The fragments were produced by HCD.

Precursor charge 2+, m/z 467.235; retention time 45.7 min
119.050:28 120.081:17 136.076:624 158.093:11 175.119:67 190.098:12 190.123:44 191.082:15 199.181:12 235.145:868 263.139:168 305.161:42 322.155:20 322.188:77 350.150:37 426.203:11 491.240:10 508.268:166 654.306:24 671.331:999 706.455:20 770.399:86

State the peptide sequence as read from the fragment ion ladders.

Precursor m/z 467.235 at 2+ works out to 932.455 Da neutral mass.

y series read C-terminus first; origin at water plus a proton (19.018):
y1 175.119: +156.101 = R
y2 322.188: +147.069 = F
y3 508.268: +186.080 = W
y4 671.331: +163.063 = Y
y5 770.399: +99.068 = V
Last y ion to MH+: 163.06 = Y

b-ion ladder, read starting at the N-terminus, from a single proton (1.007):
b2 263.139: +262.132 = a gap consistent with V + Y
b3 426.203: +163.064 = Y
Step from the final b ion to the whole peptide (MH+ - H2O): 489.25 = a gap, not read here

The match is YVYWFR (calculated mass 932.454 Da).

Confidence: confident, 99%
Interpreted peaks: 120.081 imm F; 136.076 imm Y; 158.093 y(1)-NH3+; 175.119 y(1)+; 235.145 a(2)+; 263.139 b(2)+; 305.161 y(2)-NH3+; 322.155 internal YW-CO; 322.188 y(2)+; 350.150 internal YW; 426.203 b(3)+; 491.240 y(3)-NH3+; 508.268 y(3)+; 654.306 y(4)-NH3+; 671.331 y(4)+; 770.399 y(5)+